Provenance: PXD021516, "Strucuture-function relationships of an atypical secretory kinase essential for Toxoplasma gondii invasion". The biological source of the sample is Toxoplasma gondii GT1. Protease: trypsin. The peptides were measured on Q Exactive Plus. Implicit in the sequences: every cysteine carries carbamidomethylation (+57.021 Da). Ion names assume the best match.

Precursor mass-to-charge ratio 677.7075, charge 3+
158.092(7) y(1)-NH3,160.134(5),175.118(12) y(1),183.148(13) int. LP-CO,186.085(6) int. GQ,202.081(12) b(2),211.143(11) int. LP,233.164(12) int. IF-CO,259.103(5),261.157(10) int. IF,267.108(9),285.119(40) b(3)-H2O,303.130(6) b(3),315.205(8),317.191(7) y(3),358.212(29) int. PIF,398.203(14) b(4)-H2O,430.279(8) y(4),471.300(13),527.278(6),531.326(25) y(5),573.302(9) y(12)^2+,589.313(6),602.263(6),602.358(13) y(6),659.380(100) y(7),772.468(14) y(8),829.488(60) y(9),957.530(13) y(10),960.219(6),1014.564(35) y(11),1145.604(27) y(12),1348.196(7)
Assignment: NSTLPIFIMGQGLGATIAAR (confidence 99%)
PTMs: none
Calculated mass: 2030.0983 Da
Backbone bonds with an ion: 13 of 19
Protein: Serine aminopeptidase S33 domain-containing protein (TGGT1_286580, S7UP07)
Organism: Toxoplasma gondii